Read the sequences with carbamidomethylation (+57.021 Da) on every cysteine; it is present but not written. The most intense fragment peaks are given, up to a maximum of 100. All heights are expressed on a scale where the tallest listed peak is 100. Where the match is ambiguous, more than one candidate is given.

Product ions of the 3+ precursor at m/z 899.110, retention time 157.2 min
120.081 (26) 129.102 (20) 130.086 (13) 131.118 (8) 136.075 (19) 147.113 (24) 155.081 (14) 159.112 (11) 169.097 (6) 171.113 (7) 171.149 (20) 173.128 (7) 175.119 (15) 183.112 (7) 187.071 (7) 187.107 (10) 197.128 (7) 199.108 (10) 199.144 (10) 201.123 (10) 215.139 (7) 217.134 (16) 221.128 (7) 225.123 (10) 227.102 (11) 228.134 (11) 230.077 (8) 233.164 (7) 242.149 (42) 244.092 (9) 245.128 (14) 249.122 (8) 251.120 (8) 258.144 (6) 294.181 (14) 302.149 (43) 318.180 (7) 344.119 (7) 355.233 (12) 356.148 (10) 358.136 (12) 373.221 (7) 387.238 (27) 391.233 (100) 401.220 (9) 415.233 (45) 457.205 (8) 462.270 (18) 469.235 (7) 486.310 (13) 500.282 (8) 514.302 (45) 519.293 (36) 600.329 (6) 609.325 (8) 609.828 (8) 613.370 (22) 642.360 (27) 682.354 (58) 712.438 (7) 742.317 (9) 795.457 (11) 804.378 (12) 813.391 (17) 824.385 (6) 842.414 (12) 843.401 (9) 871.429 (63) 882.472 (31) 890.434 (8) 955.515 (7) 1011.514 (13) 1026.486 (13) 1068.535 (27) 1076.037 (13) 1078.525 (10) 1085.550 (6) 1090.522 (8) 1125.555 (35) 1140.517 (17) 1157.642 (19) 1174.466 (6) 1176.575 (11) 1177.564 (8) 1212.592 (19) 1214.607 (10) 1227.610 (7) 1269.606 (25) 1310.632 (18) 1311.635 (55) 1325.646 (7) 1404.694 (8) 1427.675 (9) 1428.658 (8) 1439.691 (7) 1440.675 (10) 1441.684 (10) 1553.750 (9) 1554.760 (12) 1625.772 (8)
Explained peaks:
y1+ +K: 147.113
y2+ +F: 294.181
y3+ +P: 391.233
y4+ +A: 462.270
y5+ +G: 519.293
y6+ +Y: 682.354
y8+ +SI: 882.472
y9+ +E: 1011.514
y10+ +G: 1068.535
y11+ +G: 1125.555
y12+ +S: 1212.592
y13+ +G: 1269.606
y15+ +GT: 1427.675
y17+ +PT: 1625.772
y17++: 813.391
b2+ +VV: 199.144
b5+ +PGF: 500.282
b6+ +I: 613.370
b7+ +V: 712.438
b10+ +Q[+0.9840]GG: 955.515
y1-H2O+: 129.102
y1-NH3+: 130.086
y3-H2O+: 373.221
b17-NH3+: 1553.750
a2+: 171.149
internal-GGD: 230.077
internal-Q[+0.9840]GG: 244.092
internal-PGF: 302.149
internal-GFI: 318.180
internal-VPGF: 401.220
internal-PGFI: 415.233
internal-PGFIV: 514.302
immonium F: 120.081
immonium Y: 136.075
b17-NH3+ M+1: 1554.760
Proposed peptide: VVPGFIVQ[+0.9840]GGDPTGTGSGGESIYGAPFK 0.85; alternatively VVPGFIVQGGDPTGTGSGGESIYGAPFK as its M+1 isotope 0.10
The extra dalton could be deamidation or an isotope peak.
PTMs: deamidation on Q8
Chemical formula: C122H183N29O40
Theoretical neutral mass: 2694.3177 Da
From protein: Spliceosome-associated protein CWC27 homolog (CWC27, Q6UX04)
Location: 57-84
Protein's organism: Homo sapiens

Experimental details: The material is from Homo sapiens. Recorded for this sample: run type: fraction series; strain: HEK293; material: cells; dose: 250 µg peptide; fraction: 02. Enzymatic digestion was performed using trypsin. The fragments were produced by HCD.